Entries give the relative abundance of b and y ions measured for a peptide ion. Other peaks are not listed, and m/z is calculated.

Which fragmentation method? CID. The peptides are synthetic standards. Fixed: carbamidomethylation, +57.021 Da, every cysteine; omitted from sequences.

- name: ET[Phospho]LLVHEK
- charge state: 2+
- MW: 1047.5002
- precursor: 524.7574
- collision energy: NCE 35
# Peak m/z|rel_int|annotation
276.155|51|y2
311.064|8|b2
369.729|53|y6++
387.183|6|b6++
413.214|100|y3
424.148|13|b3
451.705|17|b7++
460.236|19|y7++
512.283|66|y4
537.232|12|b4
625.367|63|y5
636.300|6|b5
738.451|22|y6
773.359|38|b6
902.402|25|b7
919.465|6|y7
//

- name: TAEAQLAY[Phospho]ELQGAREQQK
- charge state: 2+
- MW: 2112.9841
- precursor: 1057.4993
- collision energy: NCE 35
# Peak m/z|rel_int|annotation
302.135|1|b3
373.172|5|b4
403.230|1|y3
501.230|5|b5
529.291|3|y9++
532.273|9|y4
593.812|1|y10++
614.314|13|b6
685.352|9|b7
688.374|50|y5
715.327|2|y11++
750.846|6|y12++
759.411|15|y6
791.867|1|b14++
807.388|14|y13++
816.432|100|y7
856.388|3|b15++
871.417|5|y14++
906.936|37|y15++
920.417|5|b16++
928.381|24|b8
944.491|47|y8
971.457|34|y16++
984.447|15|b17++
1006.975|9|y17++
1170.508|21|b10
1186.617|36|y10
1298.566|19|b11
1355.588|9|b12
1426.625|15|b13
1429.647|37|y11
1500.684|39|y12
1582.726|13|b14
1613.768|20|y13
1711.769|15|b15
1741.827|2|y14
1839.827|14|b16
1967.886|2|b17
//

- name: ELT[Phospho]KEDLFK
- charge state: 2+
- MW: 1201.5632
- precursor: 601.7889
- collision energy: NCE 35
# Peak m/z|rel_int|annotation
243.134|5|b2
261.650|3|y4++
276.625|4|b4++
294.181|41|y2
326.171|5|y5++
341.146|3|b5++
390.219|9|y6++
398.660|3|b6++
407.265|100|y3
424.148|14|b3
455.202|9|b7++
480.726|20|y7++
522.292|34|y4
528.736|5|b8++
537.268|19|y8++
651.335|29|y5
681.286|16|b5
779.430|66|y6
796.312|14|b6
909.396|7|b7
960.444|5|y7
1056.465|14|b8
//

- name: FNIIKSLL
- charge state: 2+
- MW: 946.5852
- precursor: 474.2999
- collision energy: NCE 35
# Peak m/z|rel_int|annotation
230.660|1|y4++
245.186|16|y2
262.119|97|b2
287.202|4|y5++
308.694|1|b5++
332.218|4|y3
343.744|16|y6++
352.211|3|b6++
375.203|49|b3
400.766|18|y7++
408.753|9|b7++
460.313|84|y4
488.287|12|b4
573.397|100|y5
616.382|6|b5
686.481|85|y6
703.414|9|b6
800.524|18|y7
816.498|30|b7
//

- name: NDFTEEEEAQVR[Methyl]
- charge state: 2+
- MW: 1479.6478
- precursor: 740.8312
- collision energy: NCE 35
# Peak m/z|rel_int|annotation
230.077|10|b2
288.203|25|y2
373.196|1|y6++
377.146|45|b3
416.262|50|y3
478.193|24|b4
487.299|63|y4
502.238|4|y8++
552.762|14|y9++
607.236|27|b5
616.341|64|y5
626.296|64|y10++
683.810|27|y11++
745.384|8|y6
865.321|24|b7
874.427|84|y7
994.364|29|b8
1003.469|89|y8
1065.401|29|b9
1104.517|100|y9
1193.459|32|b10
1251.585|24|y10
1292.528|42|b11
//

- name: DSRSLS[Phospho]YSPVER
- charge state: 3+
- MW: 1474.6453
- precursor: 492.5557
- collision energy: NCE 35
# Peak m/z|rel_int|annotation
175.119|3|y1
223.603|3|b4++
250.645|48|y4++
294.161|35|y5++
304.162|5|y2
363.645|6|b6++
375.693|19|y6++
403.230|13|y3
445.176|11|b7++
446.199|3|b4
459.192|2|y7++
500.283|100|y4
587.315|41|y5
637.300|3|y10++
680.816|2|y11++
726.282|8|b6
750.378|14|y6
889.345|8|b7
976.377|6|b8
//

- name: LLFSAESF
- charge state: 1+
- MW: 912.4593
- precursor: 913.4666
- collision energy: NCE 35
# Peak m/z|rel_int|annotation
374.244|6|b3
382.161|4|y3
453.198|5|y4
461.276|11|b4
532.313|31|b5
540.230|17|y5
661.356|98|b6
687.298|47|y6
748.388|100|b7
800.383|2|y7
//

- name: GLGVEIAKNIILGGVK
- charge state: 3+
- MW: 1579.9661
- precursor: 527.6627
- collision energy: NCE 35
# Peak m/z|rel_int|annotation
171.113|4|b2
303.203|2|y3
327.203|2|b4
360.224|9|y4
441.756|3|b9++
456.245|2|b5
471.311|7|y9++
473.308|12|y5
498.298|6|b10++
506.829|4|y10++
554.840|5|b11++
563.371|2|y11++
569.329|3|b6
586.392|10|y6
611.382|3|b12++
627.893|12|y12++
639.893|1|b13++
640.366|3|b7
677.427|3|y13++
699.476|4|y7
705.938|100|y14++
717.938|2|b15++
813.519|2|y8
882.504|1|b9
995.588|2|b10
//

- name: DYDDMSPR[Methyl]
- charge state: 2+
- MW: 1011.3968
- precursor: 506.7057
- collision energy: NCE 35
# Peak m/z|rel_int|annotation
189.135|5|y1
279.098|34|b2
286.187|22|y2
310.147|4|y5++
367.661|1|y6++
373.219|58|y3
394.124|24|b3
449.192|5|y7++
619.287|32|y5
640.192|32|b5
727.224|14|b6
734.314|100|y6
824.277|2|b7
//